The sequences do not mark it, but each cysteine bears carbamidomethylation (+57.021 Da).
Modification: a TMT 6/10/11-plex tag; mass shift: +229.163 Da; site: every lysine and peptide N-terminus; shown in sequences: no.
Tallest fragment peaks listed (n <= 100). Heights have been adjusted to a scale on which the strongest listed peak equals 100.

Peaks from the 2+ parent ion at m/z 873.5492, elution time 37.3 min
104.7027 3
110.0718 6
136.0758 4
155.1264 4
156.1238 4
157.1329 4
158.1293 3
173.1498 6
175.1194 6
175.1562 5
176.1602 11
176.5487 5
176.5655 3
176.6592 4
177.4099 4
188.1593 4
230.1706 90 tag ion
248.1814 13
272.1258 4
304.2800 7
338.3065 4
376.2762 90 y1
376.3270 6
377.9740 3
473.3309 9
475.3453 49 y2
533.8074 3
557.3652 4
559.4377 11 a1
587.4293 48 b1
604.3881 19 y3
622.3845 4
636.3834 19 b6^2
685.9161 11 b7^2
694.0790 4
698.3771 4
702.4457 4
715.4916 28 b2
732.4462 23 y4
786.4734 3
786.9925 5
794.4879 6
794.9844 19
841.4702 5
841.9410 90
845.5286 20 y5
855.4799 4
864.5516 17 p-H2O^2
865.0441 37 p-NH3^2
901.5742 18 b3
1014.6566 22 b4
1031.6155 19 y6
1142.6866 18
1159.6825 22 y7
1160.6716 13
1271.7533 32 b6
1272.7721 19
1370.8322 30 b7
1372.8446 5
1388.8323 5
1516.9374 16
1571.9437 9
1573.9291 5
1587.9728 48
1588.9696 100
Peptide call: KQWLQEVK (prob. 0.99)
Modified residues: only the fixed ones
Calculated monoisotopic mass: 1745.0808 Da
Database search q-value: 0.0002

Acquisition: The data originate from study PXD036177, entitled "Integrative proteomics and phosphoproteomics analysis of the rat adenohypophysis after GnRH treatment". Sample origin: Rattus norvegicus. Recorded for this sample: material: adenohypophysis; multiplexed conditions: negative control and GnRH (gonadorelin) treated. Enzymatic digestion was performed using trypsin. The peptide ions were fragmented by HCD; the mass spectrometer was Q Exactive HF.